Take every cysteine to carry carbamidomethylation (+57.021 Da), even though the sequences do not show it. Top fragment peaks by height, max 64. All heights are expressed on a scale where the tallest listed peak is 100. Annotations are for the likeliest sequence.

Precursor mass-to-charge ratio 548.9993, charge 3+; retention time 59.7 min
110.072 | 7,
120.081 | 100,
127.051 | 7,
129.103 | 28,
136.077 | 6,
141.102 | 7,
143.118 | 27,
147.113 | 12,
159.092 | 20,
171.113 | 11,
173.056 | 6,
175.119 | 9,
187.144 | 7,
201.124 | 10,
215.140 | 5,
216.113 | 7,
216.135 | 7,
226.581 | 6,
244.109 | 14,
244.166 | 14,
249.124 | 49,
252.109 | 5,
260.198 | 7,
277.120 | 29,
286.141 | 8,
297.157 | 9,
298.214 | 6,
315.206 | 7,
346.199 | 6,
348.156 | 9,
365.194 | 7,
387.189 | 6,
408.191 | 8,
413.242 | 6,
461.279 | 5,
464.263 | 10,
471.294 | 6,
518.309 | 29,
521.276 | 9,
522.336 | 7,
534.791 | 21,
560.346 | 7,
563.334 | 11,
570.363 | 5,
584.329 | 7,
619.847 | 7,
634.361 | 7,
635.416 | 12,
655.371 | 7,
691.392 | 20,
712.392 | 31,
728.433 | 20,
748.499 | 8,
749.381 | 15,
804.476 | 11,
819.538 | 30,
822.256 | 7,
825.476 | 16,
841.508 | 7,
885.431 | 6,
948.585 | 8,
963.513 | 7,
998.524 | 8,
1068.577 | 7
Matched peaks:
- y1, 147.113
- y2, 244.166
- y3, 315.206
- y5, 471.294
- y6, 570.363
- y8, 728.433
- b2, 252.109
- b3, 365.194
- b4, 464.263
- b5, 563.334
- b6, 691.392
- b6++, 346.199
- b7, 804.476
- y1-H2O, 129.103
- Imm-H, 110.072
Possible sequences: {"NHIVVQILSAVGVAPK": 0.99}
Formula: C75H129N21O20
Share of listed intensity explained: 21%
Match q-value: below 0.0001
Likely co-fragmented peptide: FEAIIYVLK (2+, m/z 548.33): y2 260.198, b2 277.120, b3 348.156, y5 635.416, y6 748.499, y7 819.538, y8 948.585

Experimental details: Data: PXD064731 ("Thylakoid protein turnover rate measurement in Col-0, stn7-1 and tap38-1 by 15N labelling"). The sample comes from Arabidopsis thaliana. Sample details: strain: Col-0; genotype: wild type; treatment: 15N metabolic labelling. Protease used: trypsin. Mass spectrometer: Orbitrap Exploris 240. Fragmentation method: HCD.